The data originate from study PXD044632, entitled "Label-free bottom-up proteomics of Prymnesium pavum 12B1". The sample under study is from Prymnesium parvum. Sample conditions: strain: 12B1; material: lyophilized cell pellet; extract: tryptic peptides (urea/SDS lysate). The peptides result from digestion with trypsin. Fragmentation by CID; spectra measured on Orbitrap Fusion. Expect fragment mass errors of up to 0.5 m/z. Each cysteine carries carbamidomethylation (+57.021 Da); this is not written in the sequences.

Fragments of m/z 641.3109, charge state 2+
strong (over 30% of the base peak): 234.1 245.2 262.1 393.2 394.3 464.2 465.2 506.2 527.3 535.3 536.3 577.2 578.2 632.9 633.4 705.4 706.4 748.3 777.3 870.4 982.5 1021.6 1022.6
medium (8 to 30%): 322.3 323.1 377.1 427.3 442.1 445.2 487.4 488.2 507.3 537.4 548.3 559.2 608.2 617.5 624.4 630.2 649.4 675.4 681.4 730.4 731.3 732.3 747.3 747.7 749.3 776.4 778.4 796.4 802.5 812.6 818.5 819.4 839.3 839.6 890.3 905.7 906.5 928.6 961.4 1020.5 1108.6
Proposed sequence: NFDEAGIAAAFR (secure)
Calculated mass: 1280.6149 Da; Explained intensity: 32%; Protein: EF-hand domain-containing protein (AB1Y20_012706, A0AB34IIN8); Position in protein: 127-138; Precursor neutral mass: 1280.607 Da
Explained peaks:
* 322.3 = y2
* 393.2 = y3
* 464.2 = y4
* 535.3 = y5
* 705.4 = y7
* 776.4 = y8
* 1020.5 = y10
* 262.1 = b2
* 377.1 = b3
* 506.2 = b4
* 577.2 = b5
* 747.3 = b7
* 245.2 = b2-NH3
* 488.2 = b4-H2O
* 559.2 = b5-H2O
* 234.1 = a2
* 507.3 = b4 iso1